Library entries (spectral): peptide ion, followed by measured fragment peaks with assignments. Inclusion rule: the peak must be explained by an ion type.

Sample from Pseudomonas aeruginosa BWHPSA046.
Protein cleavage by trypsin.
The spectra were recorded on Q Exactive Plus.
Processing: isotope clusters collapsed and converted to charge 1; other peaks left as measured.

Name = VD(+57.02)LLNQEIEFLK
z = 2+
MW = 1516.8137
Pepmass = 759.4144
m/z (Th) & RelativeIntensity & ion \\
120.081 & 0.110 & imm F \\
129.102 & 0.092 & y1-H2O \\
130.086 & 0.034 & y1-NH3 \\
147.113 & 0.096 & y1 \\
199.180 & 0.041 & LL-CO internal \\
227.175 & 0.027 & LL internal \\
228.133 & 0.038 & LN internal \\
243.108 & 0.033 & NQ internal \\
244.129 & 0.033 & a2 \\
258.144 & 0.151 & D(+57.02)L-CO internal \\
260.196 & 0.061 & y2 \\
272.124 & 1.000 & b2 \\
286.139 & 0.138 & D(+57.02)L internal \\
341.218 & 0.032 & LLN internal \\
385.207 & 0.386 & b3 \\
399.225 & 0.048 & D(+57.02)LL internal \\
407.264 & 0.116 & y3 \\
485.234 & 0.047 & LNQE internal \\
536.306 & 0.134 & y4 \\
649.390 & 0.102 & y5 \\
723.364 & 0.030 & b6-NH3 \\
778.433 & 0.105 & y6 \\
852.407 & 0.027 & b7-NH3 \\
889.466 & 0.077 & y7-NH3 \\
906.492 & 0.130 & y7 \\
1003.505 & 0.078 & y8-NH3 \\
1020.534 & 0.484 & y8 \\
1116.601 & 0.031 & y9-NH3 \\
1133.616 & 0.379 & y9 \\
1246.699 & 0.347 & y10 \\
1418.753 & 0.045 & y11 \\
END
Conf.: 90%

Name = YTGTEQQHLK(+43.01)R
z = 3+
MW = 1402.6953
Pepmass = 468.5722
m/z (Th) & RelativeIntensity & ion \\
101.072 & 0.034 & imm Q \\
102.056 & 0.056 & imm E \\
136.076 & 1.000 & imm Y \\
175.119 & 0.163 & y1 \\
237.124 & 0.262 & a2 \\
265.117 & 0.081 & b2 \\
346.221 & 0.039 & y2 \\
426.744 & 0.028 & y6++ \\
459.303 & 0.083 & y3 \\
491.265 & 0.099 & y7++ \\
561.296 & 0.038 & y9-H2O++ \\
596.367 & 0.132 & y4 \\
707.398 & 0.030 & y5-NH3 \\
724.419 & 0.087 & y5 \\
835.448 & 0.026 & y6-NH3 \\
852.477 & 0.025 & y6 \\
1082.568 & 0.042 & y8 \\
1122.566 & 0.194 & y9-NH3 \\
1139.589 & 0.299 & y9 \\
1223.619 & 0.087 & y10-NH3 \\
1240.640 & 0.185 & y10 \\
END
Conf.: 90%